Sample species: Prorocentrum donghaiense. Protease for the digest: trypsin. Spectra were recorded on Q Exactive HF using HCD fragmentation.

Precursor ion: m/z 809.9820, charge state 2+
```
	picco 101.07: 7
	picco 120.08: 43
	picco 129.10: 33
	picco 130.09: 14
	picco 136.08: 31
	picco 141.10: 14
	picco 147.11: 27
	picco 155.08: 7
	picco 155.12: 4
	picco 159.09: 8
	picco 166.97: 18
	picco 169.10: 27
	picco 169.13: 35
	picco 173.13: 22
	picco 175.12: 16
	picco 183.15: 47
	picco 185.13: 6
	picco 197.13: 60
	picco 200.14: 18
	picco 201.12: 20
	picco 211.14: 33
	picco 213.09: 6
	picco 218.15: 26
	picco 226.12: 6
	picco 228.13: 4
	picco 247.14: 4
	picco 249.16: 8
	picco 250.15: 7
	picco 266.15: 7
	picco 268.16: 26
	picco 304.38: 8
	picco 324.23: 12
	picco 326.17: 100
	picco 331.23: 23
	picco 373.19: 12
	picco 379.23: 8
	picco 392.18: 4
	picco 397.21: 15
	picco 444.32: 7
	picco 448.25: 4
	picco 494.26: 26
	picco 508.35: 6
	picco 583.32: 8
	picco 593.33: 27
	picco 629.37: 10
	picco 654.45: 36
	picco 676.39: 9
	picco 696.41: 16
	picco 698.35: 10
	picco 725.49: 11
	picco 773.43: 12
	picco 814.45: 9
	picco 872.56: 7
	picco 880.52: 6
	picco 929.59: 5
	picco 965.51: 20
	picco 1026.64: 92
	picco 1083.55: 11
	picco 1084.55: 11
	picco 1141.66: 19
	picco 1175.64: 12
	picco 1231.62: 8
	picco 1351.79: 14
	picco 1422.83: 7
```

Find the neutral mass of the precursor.
1617.949 Da = 2 × (m/z − 1.00728).

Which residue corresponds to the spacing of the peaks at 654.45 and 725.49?
Measured gap 71.04 versus residue mass 71.04: a match to alanine (A).

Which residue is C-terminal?
Lysine (K).

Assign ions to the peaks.
120.08: imm F, 129.10: y1-18, 130.09: y1-17, 141.10: int(PA-28), 147.11: y1, 155.08: int(PG), 169.10: int(PA), 169.13: a2, 183.15: int(PL-28), 185.13: int(LA), 197.13: b2, 200.14: y2-18, 201.12: y2-17, 211.14: int(PL), 213.09: int(DP), 218.15: y2, 250.15: b3-18, 266.15: int(PAP), 268.16: b3, 324.23: int(PLI), 326.17: int(PLD), 331.23: y3, 373.19: int(PGFA), 379.23: int(PAPL), 397.21: int(APLD), 444.32: y4, 494.26: int(PAPLD), 508.35: int(PLILA), 583.32: int(PGFAPL), 593.33: b6, 654.45: y6, 725.49: y7, 872.56: y8, 965.51: b10, 1026.64: y10, 1141.66: y11, 1175.64: b12, 1351.79: y13, 1422.83: y14

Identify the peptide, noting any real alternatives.
VPAPLDPGFAPLILAK
Est. probability: 99%
Runners-up: nothing close

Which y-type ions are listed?
y1, y2, y3, y4, y6, y7, y8, y10, y11, y13 and y14.

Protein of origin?
Uncharacterized protein (PCOR1329_LOCUS85000, A0ABN9YJA4, Prorocentrum cordatum), residues 17 to 32; the same sequence is also encoded elsewhere (other genes: 1).